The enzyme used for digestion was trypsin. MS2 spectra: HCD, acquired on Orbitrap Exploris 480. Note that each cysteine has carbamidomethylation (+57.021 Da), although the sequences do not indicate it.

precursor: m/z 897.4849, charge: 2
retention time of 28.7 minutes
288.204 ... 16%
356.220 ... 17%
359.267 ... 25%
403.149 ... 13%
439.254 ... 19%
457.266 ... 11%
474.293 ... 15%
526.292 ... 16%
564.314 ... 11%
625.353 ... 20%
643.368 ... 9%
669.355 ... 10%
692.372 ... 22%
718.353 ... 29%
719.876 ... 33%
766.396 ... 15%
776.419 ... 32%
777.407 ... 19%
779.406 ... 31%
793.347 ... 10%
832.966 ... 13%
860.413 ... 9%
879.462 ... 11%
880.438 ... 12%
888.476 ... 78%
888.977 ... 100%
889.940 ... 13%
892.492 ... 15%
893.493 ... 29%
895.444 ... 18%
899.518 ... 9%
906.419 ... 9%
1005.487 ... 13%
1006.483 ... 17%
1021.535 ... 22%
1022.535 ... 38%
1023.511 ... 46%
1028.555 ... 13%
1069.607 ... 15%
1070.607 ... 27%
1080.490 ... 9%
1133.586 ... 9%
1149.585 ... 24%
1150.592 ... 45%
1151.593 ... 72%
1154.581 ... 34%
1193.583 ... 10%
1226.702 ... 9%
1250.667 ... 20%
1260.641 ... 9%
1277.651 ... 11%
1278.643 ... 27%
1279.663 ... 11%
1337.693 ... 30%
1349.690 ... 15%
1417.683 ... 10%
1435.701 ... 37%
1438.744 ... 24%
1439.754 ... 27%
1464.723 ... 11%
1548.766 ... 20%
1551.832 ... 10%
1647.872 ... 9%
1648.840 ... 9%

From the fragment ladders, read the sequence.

Precursor m/z 897.4849 at 2+ works out to 1792.955 Da neutral mass.

Starting from water plus a proton (19.018), the y series reads from the C-terminus:
y ion 359.267: +340.249 = a gap (residues unknown)
y ion 474.293: +115.026 = D
y ion 766.396: +292.103 = a gap that may be E + Y (this step gives no order)
y ion 895.444: +129.048 = E
y ion 1023.511: +128.067 = Q
y ion 1151.593: +128.082 = K
y ion 1250.667: +99.074 = V
y ion 1337.693: +87.026 = S
y ion 1438.744: +101.051 = T
y ion 1551.832: +113.088 = L/I
Difference between MH+ and the last y ion: 242.13 = a gap that may be E + L/I, or K + N (this step gives no order)

b series, N-terminal end first, starting from the mass of a proton (1.007):
b ion 356.220: +355.213 = a gap (residues unknown)
b ion 457.266: +101.046 = T
b ion 643.368: +186.102 = a gap that may be S + V (this step gives no order)
b ion 899.518: +256.150 = a gap that may be K + Q (this step gives no order)
b ion 1028.555: +129.037 = E
b ion 1435.701: +407.146 = a gap (residues unknown)
b ion 1548.766: +113.065 = L/I
Interval from the last b ion to the full peptide (MH+ less H2O): 227.19 = a gap (residues unknown)

Result: {242.13}LTSVKQE{292.103}DL{227.19}, incomplete where a mass is shown. Leu and Ile weigh the same, so both are written L.

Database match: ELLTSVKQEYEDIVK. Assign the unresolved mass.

EL weighs 242.127, for the gap of 242.13.
YE weighs 292.106, for the gap of 292.103.
VK weighs 227.163, for the gap of 227.19.
Calculated mass 1792.946 Da; observed 1792.955 Da.

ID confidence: fairly high
Matched peaks:
356.220 → b3
359.267 → y3
439.254 → b4-H2O
457.266 → b4
474.293 → y4
526.292 → b5-H2O
625.353 → b6-H2O
643.368 → b6
669.355 → y11^2+
718.353 → b12^2+
719.876 → y12^2+
766.396 → y6
776.419 → y13^2+
832.966 → y14^2+
888.476 → p-H2O^2+
888.977 → p-NH3^2+
895.444 → y7
899.518 → b8
1005.487 → y8-H2O
1006.483 → y8-NH3
1023.511 → y8
1028.555 → b9
1133.586 → y9-H2O
1151.593 → y9
1250.667 → y10
1337.693 → y11
1417.683 → b12-H2O
1435.701 → b12
1438.744 → y12
1439.754 → y12 iso1
1548.766 → b13
1551.832 → y13
1647.872 → b14
Probably mixed in: IDTDAQQELSGAFEIR, 2+, precursor 896.94. Ions: y2 288.204, y4 564.314, y6 692.372, y7 779.406, y8 892.492, y9 1021.535, y10 1149.585, y11 1277.651